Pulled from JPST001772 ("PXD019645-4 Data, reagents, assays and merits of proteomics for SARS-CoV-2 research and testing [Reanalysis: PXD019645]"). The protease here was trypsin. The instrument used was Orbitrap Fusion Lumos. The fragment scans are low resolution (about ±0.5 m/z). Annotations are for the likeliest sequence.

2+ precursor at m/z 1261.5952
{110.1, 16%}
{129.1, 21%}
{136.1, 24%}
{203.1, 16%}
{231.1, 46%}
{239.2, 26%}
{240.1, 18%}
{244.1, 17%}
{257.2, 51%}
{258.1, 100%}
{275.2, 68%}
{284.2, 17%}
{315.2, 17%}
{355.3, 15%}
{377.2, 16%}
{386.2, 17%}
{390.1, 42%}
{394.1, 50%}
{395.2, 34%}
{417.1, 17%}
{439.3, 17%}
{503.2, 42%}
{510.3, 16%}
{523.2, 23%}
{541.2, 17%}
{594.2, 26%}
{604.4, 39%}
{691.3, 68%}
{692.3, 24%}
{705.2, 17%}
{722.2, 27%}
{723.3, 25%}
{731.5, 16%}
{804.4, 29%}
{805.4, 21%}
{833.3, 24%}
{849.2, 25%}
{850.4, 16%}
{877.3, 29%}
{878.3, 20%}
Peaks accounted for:
| m/z | ion |
|---|---|
| 110.1 | immonium H |
| 129.1 | y1-H2O |
| 136.1 | immonium Y |
| 203.1 | a2 |
| 231.1 | b2 |
| 257.2 | y2-H2O |
| 258.1 | y2-NH3 |
| 275.2 | y2 |
| 390.1 | y3 |
| 394.1 | b3 |
| 503.2 | y4 |
| 523.2 | b4-H2O |
| 541.2 | b4 |
| 594.2 | b5-H2O |
| 604.4 | y5 |
| 691.3 | y6 |
| 692.3 | y6 isotope |
| 722.2 | b6-H2O |
| 731.5 | b14++ |
| 804.4 | y7 |
| 877.3 | b7 |
| 878.3 | b7 isotope |
Sequence: TEYFAQHEQGAAAGAADISTLDQK
Confidence: strong, 90%
Could also be: none found
Modified residues: none
Intensity explained: 69%
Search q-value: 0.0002
Measured neutral mass: 2521.176 Da